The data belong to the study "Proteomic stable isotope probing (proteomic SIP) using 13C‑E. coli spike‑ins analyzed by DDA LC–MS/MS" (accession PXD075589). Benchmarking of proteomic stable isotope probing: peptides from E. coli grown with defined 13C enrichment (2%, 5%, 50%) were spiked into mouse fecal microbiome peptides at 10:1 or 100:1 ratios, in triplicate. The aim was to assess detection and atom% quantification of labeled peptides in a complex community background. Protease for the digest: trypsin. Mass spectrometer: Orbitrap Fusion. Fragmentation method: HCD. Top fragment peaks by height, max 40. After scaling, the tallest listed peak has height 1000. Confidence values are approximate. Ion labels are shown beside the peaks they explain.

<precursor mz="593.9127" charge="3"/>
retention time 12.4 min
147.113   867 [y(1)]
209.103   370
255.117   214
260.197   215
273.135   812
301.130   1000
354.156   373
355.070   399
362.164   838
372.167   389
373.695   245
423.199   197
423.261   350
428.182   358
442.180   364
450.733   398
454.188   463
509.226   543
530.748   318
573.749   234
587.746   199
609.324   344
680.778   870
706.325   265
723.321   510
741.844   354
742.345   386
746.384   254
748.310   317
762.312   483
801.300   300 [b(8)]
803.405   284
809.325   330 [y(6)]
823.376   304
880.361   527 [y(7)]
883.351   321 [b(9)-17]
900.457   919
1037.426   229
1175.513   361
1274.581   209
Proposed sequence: IGNDDNGDVAC[Carbamidomethyl]DSYHK
Conf.: probable, 90%
Also possible: nothing close
Elemental formula: C71H106N22O30S | Precursor mass error: -0.2 ppm | Backbone bonds with an ion: 4 of 15 | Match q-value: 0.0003 | Precursor neutral mass: 1778.716 Da | Order not shown by the fragments: I1-D8, C11-H15